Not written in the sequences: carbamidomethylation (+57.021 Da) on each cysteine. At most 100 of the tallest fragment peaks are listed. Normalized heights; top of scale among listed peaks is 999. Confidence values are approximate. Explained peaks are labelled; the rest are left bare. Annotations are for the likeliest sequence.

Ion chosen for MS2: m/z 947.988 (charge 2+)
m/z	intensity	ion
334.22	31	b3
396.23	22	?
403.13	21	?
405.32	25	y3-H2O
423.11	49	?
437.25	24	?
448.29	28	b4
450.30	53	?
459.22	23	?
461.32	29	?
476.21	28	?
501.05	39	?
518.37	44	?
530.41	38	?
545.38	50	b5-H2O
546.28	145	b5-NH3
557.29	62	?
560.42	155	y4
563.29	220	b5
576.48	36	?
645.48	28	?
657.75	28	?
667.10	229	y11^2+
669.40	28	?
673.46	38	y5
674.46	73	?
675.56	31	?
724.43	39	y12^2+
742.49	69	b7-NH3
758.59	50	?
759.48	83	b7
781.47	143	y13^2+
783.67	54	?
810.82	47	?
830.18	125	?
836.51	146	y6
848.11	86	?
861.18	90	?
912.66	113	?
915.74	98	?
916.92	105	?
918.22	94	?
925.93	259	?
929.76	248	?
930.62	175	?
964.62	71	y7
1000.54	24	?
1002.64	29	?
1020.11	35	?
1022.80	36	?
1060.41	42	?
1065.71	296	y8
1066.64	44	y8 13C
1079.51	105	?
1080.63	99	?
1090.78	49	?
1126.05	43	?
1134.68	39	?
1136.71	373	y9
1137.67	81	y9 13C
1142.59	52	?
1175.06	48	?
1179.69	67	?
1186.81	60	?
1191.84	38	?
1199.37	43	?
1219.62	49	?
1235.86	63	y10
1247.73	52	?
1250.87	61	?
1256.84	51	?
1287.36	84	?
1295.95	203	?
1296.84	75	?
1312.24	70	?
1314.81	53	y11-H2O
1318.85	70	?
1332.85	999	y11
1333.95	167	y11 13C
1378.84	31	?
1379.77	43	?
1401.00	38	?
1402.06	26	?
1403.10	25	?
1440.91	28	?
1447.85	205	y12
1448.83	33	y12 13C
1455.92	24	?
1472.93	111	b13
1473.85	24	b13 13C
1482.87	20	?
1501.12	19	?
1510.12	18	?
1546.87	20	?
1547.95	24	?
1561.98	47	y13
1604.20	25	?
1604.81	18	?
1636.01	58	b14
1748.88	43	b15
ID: YGLNDPVATQYLHYLK (99%)
PTMs: none
Share of listed intensity explained: 50%
Backbone bonds with an ion: 13 of 15
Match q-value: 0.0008
Source protein: Oligopeptide transport system permease protein (NWMN_0856, A0A0H3KFE0)
Position in protein: 52-67
Protein's organism: Staphylococcus aureus
Measured neutral mass: 1893.961 Da

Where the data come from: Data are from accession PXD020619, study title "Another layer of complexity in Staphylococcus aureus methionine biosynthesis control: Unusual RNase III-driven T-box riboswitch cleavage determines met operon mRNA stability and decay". Species: Staphylococcus aureus subsp. aureus str. Newman. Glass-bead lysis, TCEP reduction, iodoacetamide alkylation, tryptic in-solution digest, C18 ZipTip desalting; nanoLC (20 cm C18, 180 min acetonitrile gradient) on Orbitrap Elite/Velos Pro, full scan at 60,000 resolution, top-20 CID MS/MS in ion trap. Conditions of this sample: strain: Newman; material: cells; medium: chemically defined medium without methionine; treatment: methionine addition after methionine deprivation; dose: 10 mM methionine. Protein cleavage by trypsin. The fragment scans are low resolution (about ±0.5 m/z).